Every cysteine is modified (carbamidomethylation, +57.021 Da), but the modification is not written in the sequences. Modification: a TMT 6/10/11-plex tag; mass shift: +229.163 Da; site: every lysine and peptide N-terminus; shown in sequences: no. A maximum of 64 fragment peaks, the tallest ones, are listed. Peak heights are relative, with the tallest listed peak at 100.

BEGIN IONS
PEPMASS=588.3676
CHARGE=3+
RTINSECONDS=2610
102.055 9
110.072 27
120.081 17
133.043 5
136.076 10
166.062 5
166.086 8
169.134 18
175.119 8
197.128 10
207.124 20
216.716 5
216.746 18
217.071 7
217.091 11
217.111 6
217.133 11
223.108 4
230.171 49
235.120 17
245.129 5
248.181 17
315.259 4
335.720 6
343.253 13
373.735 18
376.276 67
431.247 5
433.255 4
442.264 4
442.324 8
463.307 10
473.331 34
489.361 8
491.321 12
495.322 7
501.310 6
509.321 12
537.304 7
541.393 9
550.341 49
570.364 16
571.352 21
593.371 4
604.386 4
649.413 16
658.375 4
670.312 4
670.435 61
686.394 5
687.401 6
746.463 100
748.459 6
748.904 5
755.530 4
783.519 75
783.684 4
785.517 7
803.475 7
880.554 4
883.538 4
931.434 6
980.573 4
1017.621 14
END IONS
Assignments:
- y1, 376.276
- y2, 463.307
- y3, 550.341
- y4, 649.413
- y5, 746.463
- y5++, 373.735
- y6++, 442.264
- y7, 980.573
- b1, 343.253
- b2, 442.324
- b3, 541.393
- b4, 670.435
- b5, 783.519
- b7, 1017.621
- b7++, 509.321
- y6-H2O++, 433.255
- a1, 315.259
- internal-PV-CO, 169.134
- internal-PV, 197.128
- internal-PH-CO, 207.124
- internal-PH, 235.120
- Imm-E, 102.055
- Imm-H, 110.072
- tag ion, 230.171
Assignment: LVVELPHPVSSK
Confidence: 99%
Modifications: only the fixed ones
Formula: C76[13C]8H141N17[15N]2O21
Explained intensity: 65%
Cleavages seen: 11 of 11
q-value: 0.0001
Protein: 15-oxoprostaglandin 13-reductase (Ptgr3, D4A264)
Location: 365-376
Species: Rattus norvegicus
Observed mass: 1762.081 Da
Order taken from the database: none

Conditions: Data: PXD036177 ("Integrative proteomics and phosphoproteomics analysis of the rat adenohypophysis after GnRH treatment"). Taxonomy: Rattus norvegicus. Sample conditions: material: adenohypophysis; multiplexed conditions: negative control and GnRH (gonadorelin) treated. Proteolysis: trypsin. Instrument and fragmentation method: Q Exactive HF, HCD.